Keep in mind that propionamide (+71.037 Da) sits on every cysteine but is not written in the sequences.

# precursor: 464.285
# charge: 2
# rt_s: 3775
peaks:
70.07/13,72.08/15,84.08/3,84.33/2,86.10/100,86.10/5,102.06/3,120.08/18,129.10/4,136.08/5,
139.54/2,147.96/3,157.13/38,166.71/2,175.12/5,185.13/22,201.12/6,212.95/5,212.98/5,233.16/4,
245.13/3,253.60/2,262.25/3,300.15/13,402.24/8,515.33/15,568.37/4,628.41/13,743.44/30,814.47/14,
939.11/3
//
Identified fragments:
175.12,y1 +R
402.24,y3 +NI
515.33,y4 +L
628.41,y5 +L
743.44,y6 +D
814.47,y7 +A
185.13,b2 +LA
300.15,b3 +D
157.13,a2
86.10,imm(L/I)
Proposed peptide: LADLLNIR, 99%
Intensity explained: 70%
Protein match: Two pore channel 3 (TPC3, C4IXV8)
Measured neutral mass: 926.555 Da
Stretches of unproven order: N6-I7

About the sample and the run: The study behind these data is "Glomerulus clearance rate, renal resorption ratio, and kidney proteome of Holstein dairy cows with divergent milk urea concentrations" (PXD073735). Sample source (organism): Bos taurus. Recorded for this sample: strain: German Holstein; material: kidney cortex and medulla; medium: total mixed ration, 15% crude protein. The peptides result from digestion with trypsin. Instrument = Q Exactive HF.